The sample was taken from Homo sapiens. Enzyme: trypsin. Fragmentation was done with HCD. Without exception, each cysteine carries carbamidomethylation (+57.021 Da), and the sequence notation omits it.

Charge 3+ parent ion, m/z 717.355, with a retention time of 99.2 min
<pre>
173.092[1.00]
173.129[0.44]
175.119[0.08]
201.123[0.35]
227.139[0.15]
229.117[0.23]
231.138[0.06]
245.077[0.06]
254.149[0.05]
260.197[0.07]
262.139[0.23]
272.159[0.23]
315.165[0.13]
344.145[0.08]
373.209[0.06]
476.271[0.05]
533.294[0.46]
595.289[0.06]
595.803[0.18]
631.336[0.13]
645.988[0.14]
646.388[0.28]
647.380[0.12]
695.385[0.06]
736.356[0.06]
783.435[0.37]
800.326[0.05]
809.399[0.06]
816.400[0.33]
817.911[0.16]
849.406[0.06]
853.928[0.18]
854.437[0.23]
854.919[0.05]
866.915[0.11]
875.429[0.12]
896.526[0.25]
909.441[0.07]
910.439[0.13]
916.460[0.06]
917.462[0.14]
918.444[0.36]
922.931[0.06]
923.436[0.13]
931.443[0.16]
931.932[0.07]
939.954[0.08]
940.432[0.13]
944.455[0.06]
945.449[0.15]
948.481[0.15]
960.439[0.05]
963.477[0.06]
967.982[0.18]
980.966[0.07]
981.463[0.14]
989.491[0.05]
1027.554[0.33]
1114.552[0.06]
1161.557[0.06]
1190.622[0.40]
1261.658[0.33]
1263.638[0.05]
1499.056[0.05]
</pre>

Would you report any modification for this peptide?
Yes. What should be reported: carbamylation on the N-terminus.

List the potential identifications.
[+43.0058]-TAVEDSDKAYMLHIGTLDK [95%]

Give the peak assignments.
533.294 y5, 1190.622 y10, 783.435 y7, 918.444 y16(2+), 1027.554 y9, 1261.658 y11, 646.388 y6, 896.526 y8, 262.139 y2, 272.159 IGT internal, 854.437 y15(2+)+i, 967.982 y17(2+), 853.928 y15(2+), 315.165 b3, 631.336 y11(2+), 344.145 VED internal, 909.441 y16-H2O(2+), 695.385 y12(2+), 476.271 y4, 960.439 b9, 254.149 IGT-H2O internal

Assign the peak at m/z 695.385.
That's y12(2+) at m/z 695.385, in other words the last 12 residues (KAYMLHIGTLDK), charge 2+.